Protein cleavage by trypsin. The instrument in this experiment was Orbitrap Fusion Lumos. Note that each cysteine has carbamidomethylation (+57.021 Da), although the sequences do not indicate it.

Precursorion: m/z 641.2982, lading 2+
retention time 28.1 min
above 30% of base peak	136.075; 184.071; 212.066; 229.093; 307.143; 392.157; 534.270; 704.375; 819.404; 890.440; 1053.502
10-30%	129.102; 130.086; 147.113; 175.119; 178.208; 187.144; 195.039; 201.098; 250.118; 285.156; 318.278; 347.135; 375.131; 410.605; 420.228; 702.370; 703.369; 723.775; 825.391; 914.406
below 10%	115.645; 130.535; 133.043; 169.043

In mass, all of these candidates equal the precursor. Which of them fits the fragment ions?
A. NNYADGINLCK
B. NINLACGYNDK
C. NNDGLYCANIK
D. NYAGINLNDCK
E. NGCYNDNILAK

A
The b and y ions that match come to 10 for A, 1 for B, 3 for C, 2 for D and 1 for E.

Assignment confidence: near certain, 99%
Peak assignments:
890.440: y8
229.093: b2
819.404: y7
136.075: imm(Y)
704.375: y6
212.066: b2-NH3
307.143: y2
1053.502: y9
534.270: y4
392.157: b3
375.131: b3-NH3
129.102: y1-H2O
420.228: y3
147.113: y1
130.086: y1-NH3
285.156: internal GIN
201.098: a2
133.043: imm(C(cam))